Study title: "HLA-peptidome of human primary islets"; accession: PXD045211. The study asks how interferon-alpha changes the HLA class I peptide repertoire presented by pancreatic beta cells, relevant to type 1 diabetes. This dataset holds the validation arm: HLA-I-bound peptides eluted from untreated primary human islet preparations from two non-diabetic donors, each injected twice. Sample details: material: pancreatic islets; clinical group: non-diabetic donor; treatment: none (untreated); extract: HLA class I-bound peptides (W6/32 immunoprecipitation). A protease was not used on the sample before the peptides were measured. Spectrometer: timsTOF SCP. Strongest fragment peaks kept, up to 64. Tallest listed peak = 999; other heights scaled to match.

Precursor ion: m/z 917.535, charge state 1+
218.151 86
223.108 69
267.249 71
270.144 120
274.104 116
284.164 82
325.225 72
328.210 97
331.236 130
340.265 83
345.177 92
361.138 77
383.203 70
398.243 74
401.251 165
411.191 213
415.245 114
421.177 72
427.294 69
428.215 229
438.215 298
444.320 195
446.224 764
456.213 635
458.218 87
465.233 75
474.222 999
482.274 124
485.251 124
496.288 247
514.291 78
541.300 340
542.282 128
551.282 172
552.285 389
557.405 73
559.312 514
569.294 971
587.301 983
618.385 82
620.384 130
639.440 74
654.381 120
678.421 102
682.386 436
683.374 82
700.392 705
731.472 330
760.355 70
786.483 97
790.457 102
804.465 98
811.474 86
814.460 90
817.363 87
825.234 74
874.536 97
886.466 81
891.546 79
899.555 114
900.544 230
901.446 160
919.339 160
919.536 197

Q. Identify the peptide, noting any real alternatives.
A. GESSLILKA
Probability correct: 99%

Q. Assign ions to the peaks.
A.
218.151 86 y2
223.108 69 unassigned
267.249 71 unassigned
270.144 120 unassigned
274.104 116 b3
284.164 82 unassigned
325.225 72 unassigned
328.210 97 unassigned
331.236 130 y3
340.265 83 int(LIL)
345.177 92 unassigned
361.138 77 b4
383.203 70 unassigned
398.243 74 unassigned
401.251 165 unassigned
411.191 213 unassigned
415.245 114 unassigned
421.177 72 unassigned
427.294 69 y4-17
428.215 229 unassigned
438.215 298 unassigned
444.320 195 y4
446.224 764 a5
456.213 635 b5-18
458.218 87 unassigned
465.233 75 unassigned
474.222 999 b5
482.274 124 unassigned
485.251 124 unassigned
496.288 247 unassigned
514.291 78 unassigned
541.300 340 unassigned
542.282 128 unassigned
551.282 172 unassigned
552.285 389 unassigned
557.405 73 y5
559.312 514 a6
569.294 971 b6-18
587.301 983 b6
618.385 82 unassigned
620.384 130 unassigned
639.440 74 unassigned
654.381 120 unassigned
678.421 102 unassigned
682.386 436 b7-18
683.374 82 unassigned
700.392 705 b7
731.472 330 y7
760.355 70 unassigned
786.483 97 unassigned
790.457 102 unassigned
804.465 98 unassigned
811.474 86 unassigned
814.460 90 unassigned
817.363 87 unassigned
825.234 74 unassigned
874.536 97 unassigned
886.466 81 unassigned
891.546 79 unassigned
899.555 114 unassigned
900.544 230 unassigned
901.446 160 unassigned
919.339 160 unassigned
919.536 197 unassigned

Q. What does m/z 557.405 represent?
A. What appears at m/z 557.405 is y5, namely the last 5 residues (LILKA), charge 1+.

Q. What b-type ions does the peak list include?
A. b3, b4, b5, b6 and b7.

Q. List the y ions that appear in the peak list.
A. y2, y3, y4, y5 and y7.